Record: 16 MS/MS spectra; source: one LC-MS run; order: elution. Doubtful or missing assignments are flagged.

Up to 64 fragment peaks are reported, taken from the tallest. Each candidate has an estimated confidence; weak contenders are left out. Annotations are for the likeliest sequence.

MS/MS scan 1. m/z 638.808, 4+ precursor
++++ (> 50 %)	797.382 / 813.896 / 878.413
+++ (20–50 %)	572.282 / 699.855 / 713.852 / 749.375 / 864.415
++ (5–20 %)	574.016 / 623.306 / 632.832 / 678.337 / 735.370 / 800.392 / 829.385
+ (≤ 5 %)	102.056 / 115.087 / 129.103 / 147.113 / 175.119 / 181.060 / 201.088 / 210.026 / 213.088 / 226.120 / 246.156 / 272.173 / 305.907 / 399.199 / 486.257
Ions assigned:
102.056	immonium E
175.119	y1
201.088	AE internal
226.120	PQ internal
399.199	y8++
572.282	y6
678.337	b14++
713.852	b15++
749.375	b16++
797.382	y8
813.896	b17++
878.413	b18++
Candidates, best first: {"RGLGTRPASQGGGC[Carbamidomethyl]AAEEPQPGAGDR": "probable"}
Share of listed intensity explained: 72%
Backbone bonds with an ion: 7 of 25
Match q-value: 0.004
Species: Toxoplasma gondii
Precursor neutral mass: 2551.203 Da

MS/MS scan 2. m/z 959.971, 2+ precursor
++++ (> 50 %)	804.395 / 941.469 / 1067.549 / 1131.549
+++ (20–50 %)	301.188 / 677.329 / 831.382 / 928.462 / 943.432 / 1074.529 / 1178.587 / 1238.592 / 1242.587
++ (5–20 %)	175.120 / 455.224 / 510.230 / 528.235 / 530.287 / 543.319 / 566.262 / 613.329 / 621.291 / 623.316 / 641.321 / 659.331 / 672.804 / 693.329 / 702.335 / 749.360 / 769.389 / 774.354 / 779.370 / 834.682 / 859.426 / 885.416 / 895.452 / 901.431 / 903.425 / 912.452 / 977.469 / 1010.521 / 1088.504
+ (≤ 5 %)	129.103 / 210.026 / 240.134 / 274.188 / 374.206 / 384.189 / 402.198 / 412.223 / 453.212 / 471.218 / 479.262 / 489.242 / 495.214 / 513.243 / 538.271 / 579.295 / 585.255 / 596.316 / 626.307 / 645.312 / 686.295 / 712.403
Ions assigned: -
Candidates, best first: unknown
Precursor neutral mass: 1917.927 Da

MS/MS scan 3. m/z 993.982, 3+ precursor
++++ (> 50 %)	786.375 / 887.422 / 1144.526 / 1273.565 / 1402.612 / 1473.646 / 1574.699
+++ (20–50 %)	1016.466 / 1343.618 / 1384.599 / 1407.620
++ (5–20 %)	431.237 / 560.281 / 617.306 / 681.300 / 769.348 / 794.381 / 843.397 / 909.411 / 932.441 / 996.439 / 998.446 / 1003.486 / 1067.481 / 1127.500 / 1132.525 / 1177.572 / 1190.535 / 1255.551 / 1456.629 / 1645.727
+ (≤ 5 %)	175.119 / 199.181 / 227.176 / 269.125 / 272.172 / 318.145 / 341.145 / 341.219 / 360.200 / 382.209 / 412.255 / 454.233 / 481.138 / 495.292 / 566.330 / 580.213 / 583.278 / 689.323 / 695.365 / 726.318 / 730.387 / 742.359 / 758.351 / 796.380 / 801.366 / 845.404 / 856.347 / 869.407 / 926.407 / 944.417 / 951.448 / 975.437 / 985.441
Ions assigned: -
Candidates, best first: not identified
Precursor neutral mass: 2978.924 Da
Several fragments fit a peptide of similar m/z: LLNATAEEQETPEEAANR, charge 2, m/z 993.48; its peaks: y1 175.119, b2 227.176, b3 341.219, y3 360.200, b4 412.255, y4 431.237, y5 560.281, y6 689.323, y7 786.375, y8 887.422, y9 1016.466, y10 1144.526, y11 1273.565, y12 1402.612, y13 1473.646, y14 1574.699, y15 1645.727

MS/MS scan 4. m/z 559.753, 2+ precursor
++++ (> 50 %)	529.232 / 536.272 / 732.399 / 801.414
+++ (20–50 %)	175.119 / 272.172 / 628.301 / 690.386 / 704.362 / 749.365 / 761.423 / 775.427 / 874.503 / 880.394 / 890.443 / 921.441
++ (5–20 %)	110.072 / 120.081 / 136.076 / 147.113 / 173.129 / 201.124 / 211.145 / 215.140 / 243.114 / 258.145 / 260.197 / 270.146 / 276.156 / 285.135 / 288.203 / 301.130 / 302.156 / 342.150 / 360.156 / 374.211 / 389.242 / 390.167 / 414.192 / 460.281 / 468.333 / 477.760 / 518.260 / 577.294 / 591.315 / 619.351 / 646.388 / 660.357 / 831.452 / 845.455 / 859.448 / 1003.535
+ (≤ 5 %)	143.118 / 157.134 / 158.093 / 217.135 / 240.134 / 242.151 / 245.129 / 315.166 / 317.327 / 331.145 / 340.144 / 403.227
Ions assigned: -
Candidates, best first: no confident match
Precursor neutral mass: 1117.491 Da

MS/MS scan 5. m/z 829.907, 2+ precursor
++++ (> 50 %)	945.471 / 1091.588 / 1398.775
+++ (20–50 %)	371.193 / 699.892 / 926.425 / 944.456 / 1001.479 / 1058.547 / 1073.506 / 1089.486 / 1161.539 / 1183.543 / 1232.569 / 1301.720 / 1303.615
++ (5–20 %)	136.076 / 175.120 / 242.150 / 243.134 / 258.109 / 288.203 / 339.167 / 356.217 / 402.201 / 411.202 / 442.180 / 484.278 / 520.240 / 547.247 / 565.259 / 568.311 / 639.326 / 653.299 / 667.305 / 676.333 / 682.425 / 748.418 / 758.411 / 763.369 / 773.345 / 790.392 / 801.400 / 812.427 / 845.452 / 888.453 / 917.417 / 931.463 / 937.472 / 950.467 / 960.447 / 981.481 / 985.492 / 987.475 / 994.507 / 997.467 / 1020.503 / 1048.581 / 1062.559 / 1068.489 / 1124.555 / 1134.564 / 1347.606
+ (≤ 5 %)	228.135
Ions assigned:
175.120	y1
243.134	b2
356.217	b3
944.456	y9
1073.506	b10
1303.615	y12
Candidates, best first: {"ELLETEEASAGPAWR": "outside chance"}
Precursor neutral mass: 1657.799 Da

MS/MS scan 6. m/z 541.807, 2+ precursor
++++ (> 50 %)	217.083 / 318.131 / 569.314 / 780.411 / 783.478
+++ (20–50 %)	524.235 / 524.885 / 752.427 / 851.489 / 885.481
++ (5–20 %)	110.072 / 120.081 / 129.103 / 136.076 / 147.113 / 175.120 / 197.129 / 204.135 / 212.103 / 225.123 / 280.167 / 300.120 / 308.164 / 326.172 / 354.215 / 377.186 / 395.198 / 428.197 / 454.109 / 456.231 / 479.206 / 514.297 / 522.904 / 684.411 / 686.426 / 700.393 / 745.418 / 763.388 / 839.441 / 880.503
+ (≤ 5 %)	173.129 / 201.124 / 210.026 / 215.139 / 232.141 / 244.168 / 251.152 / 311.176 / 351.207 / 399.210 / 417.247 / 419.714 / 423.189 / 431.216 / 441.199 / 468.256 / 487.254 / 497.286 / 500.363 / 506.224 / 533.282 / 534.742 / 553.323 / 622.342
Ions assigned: -
Candidates, best first: no peptide assigned
Precursor neutral mass: 1081.599 Da

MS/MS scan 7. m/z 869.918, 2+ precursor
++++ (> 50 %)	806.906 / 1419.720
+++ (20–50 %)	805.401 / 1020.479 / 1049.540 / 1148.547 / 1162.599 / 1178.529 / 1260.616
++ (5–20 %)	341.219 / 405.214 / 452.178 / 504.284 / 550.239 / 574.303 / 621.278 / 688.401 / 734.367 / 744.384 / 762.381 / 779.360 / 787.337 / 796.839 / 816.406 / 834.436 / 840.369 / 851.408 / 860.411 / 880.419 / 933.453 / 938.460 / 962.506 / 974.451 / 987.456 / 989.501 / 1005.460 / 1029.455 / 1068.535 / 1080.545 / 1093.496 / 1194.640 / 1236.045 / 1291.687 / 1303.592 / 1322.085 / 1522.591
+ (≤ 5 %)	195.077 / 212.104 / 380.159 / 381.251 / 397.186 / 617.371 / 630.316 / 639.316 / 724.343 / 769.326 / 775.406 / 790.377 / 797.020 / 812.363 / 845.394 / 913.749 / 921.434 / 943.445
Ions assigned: -
Candidates, best first: unassigned
Precursor neutral mass: 1737.821 Da
Several fragments fit a peptide of similar m/z: NNPAIVIIGNNGQIHYDHQNDGASQALASC[Carbamidomethyl]QR, charge 4, m/z 869.67; its peaks: b4 397.186, y4 550.239, y5 621.278, y7 805.401, y8 933.453, y11 1148.547

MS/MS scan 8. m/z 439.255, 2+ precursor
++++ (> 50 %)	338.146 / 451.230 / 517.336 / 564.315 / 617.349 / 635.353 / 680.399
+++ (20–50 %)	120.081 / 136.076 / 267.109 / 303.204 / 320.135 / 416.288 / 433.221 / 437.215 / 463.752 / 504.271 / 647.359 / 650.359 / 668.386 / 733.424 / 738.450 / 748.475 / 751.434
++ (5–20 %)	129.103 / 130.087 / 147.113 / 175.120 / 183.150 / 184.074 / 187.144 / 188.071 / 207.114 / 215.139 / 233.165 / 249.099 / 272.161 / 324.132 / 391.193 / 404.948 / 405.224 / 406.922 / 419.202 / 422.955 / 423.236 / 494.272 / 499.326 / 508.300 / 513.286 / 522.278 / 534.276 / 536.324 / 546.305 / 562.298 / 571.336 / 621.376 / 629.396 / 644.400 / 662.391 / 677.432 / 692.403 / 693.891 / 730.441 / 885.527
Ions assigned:
120.081	immonium F
129.103	y1-H2O
130.087	y1-NH3
147.113	y1
233.165	a2
504.271	y4
617.349	y5
730.441	y6
Candidates, best first: {"FLLLDEK": "favoured"}
Precursor neutral mass: 876.495 Da
Likely also present: EHALLAYTLGVK, charge 3, m/z 438.92; its peaks: b2 267.109, y3 303.204, b3 338.146, y4 416.288, b4 451.230, y5 517.336, b5 564.315, b6 635.353, y6 680.399, y7 751.434

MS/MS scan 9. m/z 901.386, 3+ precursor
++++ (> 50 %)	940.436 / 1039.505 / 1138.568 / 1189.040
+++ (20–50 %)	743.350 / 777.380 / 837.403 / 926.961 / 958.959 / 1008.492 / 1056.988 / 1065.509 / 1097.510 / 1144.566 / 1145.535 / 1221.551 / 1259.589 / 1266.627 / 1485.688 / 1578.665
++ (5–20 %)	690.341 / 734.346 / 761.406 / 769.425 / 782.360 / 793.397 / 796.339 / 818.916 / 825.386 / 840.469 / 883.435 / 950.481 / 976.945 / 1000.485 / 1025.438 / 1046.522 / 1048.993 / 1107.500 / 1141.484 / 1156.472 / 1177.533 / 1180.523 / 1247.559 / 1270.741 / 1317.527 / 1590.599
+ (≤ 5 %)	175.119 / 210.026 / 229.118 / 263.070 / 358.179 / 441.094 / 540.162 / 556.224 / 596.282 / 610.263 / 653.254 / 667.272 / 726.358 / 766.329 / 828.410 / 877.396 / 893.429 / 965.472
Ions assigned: -
Candidates, best first: unassigned
Precursor neutral mass: 2701.136 Da

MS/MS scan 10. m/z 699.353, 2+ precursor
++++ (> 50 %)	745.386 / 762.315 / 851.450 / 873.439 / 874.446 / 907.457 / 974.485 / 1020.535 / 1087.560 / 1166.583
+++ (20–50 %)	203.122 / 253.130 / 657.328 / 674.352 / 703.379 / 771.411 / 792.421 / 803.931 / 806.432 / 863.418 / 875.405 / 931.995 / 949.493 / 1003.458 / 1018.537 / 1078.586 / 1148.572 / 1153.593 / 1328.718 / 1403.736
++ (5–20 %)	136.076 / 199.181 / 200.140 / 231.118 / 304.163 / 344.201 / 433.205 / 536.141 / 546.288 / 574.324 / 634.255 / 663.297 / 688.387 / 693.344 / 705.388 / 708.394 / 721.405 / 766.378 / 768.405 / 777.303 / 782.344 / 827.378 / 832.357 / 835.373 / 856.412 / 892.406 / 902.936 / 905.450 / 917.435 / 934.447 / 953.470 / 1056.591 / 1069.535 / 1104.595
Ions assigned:
344.201	y7-H2O++
705.388	y7
792.421	y8
907.457	y9
1020.535	y10
Candidates, best first: {"ETFIDSGVMSAIK": "uncertain"}
Precursor neutral mass: 1396.691 Da

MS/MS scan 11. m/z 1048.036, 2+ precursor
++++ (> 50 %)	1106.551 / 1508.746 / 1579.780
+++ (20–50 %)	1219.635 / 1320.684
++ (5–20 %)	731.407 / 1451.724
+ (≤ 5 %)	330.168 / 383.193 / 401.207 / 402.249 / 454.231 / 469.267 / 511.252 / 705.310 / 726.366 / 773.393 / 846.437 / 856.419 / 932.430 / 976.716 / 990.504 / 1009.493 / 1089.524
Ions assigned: -
Candidates, best first: not identified
Precursor neutral mass: 2094.057 Da

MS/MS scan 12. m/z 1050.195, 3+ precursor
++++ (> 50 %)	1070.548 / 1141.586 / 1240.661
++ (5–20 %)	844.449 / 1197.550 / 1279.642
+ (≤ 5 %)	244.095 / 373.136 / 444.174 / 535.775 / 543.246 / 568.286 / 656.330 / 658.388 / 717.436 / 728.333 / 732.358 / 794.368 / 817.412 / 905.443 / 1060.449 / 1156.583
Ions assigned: -
Candidates, best first: no confident match
Precursor neutral mass: 3147.563 Da
Several fragments fit a peptide of similar m/z: NEEAVGQSELASLASSMTVTAPEGEALEVAR, charge 3, m/z 1049.52; its peaks: b2 244.095, b3 373.136, b4 444.174, y6 658.388, y8 844.449, y10 1070.548, y11 1141.586

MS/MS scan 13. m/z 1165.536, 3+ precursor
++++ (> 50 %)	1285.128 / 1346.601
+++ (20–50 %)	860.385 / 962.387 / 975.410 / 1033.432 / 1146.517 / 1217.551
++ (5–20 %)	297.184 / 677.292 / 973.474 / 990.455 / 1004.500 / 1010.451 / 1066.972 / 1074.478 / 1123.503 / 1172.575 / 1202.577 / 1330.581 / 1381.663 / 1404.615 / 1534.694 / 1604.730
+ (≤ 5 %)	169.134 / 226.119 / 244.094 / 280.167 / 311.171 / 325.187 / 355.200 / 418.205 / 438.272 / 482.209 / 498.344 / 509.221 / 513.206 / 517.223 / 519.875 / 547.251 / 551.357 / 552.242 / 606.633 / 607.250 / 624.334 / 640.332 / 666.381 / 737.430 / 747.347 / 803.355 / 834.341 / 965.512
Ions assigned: -
Candidates, best first: no peptide assigned
Precursor neutral mass: 3493.586 Da

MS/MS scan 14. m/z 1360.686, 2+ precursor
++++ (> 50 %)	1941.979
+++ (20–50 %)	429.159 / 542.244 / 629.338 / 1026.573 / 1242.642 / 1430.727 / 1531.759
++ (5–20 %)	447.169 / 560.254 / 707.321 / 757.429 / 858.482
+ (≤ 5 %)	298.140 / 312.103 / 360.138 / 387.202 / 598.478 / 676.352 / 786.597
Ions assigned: -
Candidates, best first: no peptide assigned
Precursor neutral mass: 2719.357 Da

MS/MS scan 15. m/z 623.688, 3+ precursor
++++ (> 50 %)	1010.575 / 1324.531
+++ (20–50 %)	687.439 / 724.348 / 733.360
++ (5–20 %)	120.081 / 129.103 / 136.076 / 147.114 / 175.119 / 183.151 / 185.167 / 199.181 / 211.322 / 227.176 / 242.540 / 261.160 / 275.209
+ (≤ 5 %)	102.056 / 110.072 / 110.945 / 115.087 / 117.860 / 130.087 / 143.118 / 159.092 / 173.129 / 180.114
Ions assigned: -
Candidates, best first: not identified
Precursor neutral mass: 1868.042 Da

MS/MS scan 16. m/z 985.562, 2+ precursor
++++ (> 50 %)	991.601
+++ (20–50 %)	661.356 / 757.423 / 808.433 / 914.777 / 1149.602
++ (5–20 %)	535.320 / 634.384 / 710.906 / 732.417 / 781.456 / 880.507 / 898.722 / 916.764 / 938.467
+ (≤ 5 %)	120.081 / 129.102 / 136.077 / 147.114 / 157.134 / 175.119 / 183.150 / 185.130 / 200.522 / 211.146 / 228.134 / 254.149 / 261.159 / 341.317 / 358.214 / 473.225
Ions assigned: -
Candidates, best first: no peptide assigned
Precursor neutral mass: 1969.109 Da

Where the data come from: Species listed for the study: Homo sapiens and Toxoplasma gondii RH. Experimental condition: strain: RH AP2XII-1 mAID / AP2XI-2 mAID; material: infected human foreskin fibroblast cells; genotype: AP2XII-1 and AP2XI-2 conditional double knockdown (auxin-inducible degron); treatment: indole-3-acetic acid (AP2 depletion); time: 48 h; medium: DMEM with 10% fetal bovine serum. The sample was digested using trypsin. Recorded on Q Exactive HF.